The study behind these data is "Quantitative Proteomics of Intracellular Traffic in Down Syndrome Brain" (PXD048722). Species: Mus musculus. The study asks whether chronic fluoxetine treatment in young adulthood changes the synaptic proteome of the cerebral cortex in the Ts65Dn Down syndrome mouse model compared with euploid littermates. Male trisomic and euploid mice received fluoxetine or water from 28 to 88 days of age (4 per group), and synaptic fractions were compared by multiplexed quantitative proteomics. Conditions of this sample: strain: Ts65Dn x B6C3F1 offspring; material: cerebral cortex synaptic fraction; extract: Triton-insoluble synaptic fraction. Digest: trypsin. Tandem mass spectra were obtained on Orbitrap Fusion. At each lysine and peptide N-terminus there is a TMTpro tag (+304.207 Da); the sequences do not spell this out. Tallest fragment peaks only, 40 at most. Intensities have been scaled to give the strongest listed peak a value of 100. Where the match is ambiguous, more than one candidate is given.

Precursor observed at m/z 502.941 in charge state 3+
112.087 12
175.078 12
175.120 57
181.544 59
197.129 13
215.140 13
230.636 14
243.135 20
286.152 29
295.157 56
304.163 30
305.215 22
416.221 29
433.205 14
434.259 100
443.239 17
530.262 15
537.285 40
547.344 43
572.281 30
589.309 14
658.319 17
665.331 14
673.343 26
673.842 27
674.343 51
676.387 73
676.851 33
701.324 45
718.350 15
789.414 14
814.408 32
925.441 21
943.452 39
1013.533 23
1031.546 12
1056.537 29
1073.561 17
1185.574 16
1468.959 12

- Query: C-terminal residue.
  Arginine (R)

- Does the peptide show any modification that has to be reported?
  No, none to report.

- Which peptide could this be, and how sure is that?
  ELEIEERER
Certainty: 99%

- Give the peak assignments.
  112.087 = imm(R-NH3); 175.120 = y1+; 215.140 = internal LE-CO; 230.636 = y3++; 243.135 = internal LE; 286.152 = y2-H2O+; 295.157 = y4++; 304.163 = y2+; 305.215 = tag ion; 416.221 = y6++; 434.259 = b1+; 443.239 = y3-NH3+; 537.285 = y8++; 547.344 = b2+; 572.281 = y4-NH3+; 589.309 = y4+; 676.387 = b3+; 701.324 = y5-NH3+; 718.350 = y5+; 814.408 = y6-NH3+; 943.452 = y7-NH3+; 1056.537 = y8-NH3+; 1073.561 = y8+

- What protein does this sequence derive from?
  Eukaryotic translation initiation factor 3 subunit A (Eif3a, P23116), residues 862 to 870.

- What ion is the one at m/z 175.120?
  The ion y1+ gives the peak at m/z 175.120; it corresponds to the last residue (R), charge 1+.

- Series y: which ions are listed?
  y1, y2, y3, y4, y5, y6 and y8.